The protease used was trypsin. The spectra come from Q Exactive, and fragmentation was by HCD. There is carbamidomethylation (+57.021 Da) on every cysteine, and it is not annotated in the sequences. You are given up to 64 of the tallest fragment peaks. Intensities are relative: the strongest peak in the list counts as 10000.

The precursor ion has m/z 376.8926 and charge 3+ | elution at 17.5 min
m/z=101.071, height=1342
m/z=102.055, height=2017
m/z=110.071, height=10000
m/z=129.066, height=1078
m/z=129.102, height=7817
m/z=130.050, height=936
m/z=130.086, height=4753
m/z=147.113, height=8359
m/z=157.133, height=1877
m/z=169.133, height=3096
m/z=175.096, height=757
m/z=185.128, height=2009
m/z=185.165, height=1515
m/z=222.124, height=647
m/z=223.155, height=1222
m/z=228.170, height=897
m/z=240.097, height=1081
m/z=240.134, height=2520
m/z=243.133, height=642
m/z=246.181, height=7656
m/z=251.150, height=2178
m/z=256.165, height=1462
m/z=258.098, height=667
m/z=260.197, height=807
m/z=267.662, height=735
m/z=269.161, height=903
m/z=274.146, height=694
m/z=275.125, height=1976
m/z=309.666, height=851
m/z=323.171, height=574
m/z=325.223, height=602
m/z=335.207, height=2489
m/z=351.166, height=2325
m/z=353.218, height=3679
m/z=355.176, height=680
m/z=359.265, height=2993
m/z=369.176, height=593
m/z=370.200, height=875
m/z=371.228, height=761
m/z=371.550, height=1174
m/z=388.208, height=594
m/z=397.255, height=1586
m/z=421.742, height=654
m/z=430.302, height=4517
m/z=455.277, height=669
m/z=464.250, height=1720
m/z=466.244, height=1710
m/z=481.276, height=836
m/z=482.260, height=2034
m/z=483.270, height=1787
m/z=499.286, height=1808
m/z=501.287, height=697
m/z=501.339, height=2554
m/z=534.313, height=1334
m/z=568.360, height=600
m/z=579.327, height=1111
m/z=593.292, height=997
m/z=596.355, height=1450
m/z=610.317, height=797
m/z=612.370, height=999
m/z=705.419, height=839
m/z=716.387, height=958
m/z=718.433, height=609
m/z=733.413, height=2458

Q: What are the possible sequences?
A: EKLEQAAIVK - firm, 99%

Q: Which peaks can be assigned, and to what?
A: 147.113 (y1) | 246.181 (y2) | 359.265 (y3) | 430.302 (y4) | 501.339 (y5) | 371.228 (b3) | 129.102 (y1-H2O) | 130.086 (y1-NH3) | 228.170 (y2-H2O) | 612.370 (y6-NH3) | 240.134 (b2-H2O) | 353.218 (b3-H2O) | 482.260 (b4-H2O) | 610.317 (b5-H2O) | 483.270 (b9-NH3 2+) | 102.055 (a1) | 256.165 (int(AAI)) | 499.286 (int(KLEQ)) | 101.071 (imm(Q))

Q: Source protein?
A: Peptidyl-prolyl cis-trans isomerase FKBP5 (FKBP5, Q13451), residues 263 to 272.

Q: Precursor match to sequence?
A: With a calculated m/z of 376.8923, the error comes to +0.8 ppm.

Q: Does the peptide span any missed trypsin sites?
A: Uncut after K2; total 1.